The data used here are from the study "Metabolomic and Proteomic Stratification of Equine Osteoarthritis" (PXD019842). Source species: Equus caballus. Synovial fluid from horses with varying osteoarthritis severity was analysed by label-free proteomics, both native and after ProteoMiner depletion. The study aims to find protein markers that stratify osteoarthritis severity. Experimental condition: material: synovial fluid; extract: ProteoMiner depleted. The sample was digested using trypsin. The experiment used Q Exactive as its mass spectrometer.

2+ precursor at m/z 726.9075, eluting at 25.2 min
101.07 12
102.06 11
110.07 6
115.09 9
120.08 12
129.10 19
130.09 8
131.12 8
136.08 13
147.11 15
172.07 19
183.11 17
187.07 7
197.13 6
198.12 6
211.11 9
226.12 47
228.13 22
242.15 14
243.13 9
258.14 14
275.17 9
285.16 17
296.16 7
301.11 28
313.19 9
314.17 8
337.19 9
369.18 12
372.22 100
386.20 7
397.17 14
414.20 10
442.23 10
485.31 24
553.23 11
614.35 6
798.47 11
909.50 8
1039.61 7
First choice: INGEIQALELPQK
Conf.: very high
Mods: none | Formula: C64H109N17O21 | Backbone bonds with an ion: 9 of 12 | Protein's organism: Equus caballus | Observed mass: 1451.800 Da | Order not fixed by the main ion series: I1-N2, I5-Q6, A7-L8
Fragment assignments:
101.07 12 immonium Q
102.06 11 immonium E
110.07 6 unassigned
115.09 9 unassigned
120.08 12 unassigned
129.10 19 y1-H2O
130.09 8 y1-NH3
131.12 8 unassigned
136.08 13 unassigned
147.11 15 y1
172.07 19 internal NG
183.11 17 unassigned
187.07 7 internal GE
197.13 6 unassigned
198.12 6 internal PQ-CO
211.11 9 b2-NH3
226.12 47 internal PQ
228.13 22 b2
242.15 14 internal IQ
243.13 9 internal EI
258.14 14 y2-NH3
275.17 9 y2
285.16 17 b3
296.16 7 internal ALE-H2O
301.11 28 internal NGE
313.19 9 internal IQA
314.17 8 internal ALE
337.19 9 unassigned
369.18 12 unassigned
372.22 100 y3
386.20 7 a4
397.17 14 b4-NH3
414.20 10 b4
442.23 10 internal EIQA
485.31 24 y4
553.23 11 unassigned
614.35 6 y5
798.47 11 y7
909.50 8 y8-NH3
1039.61 7 y9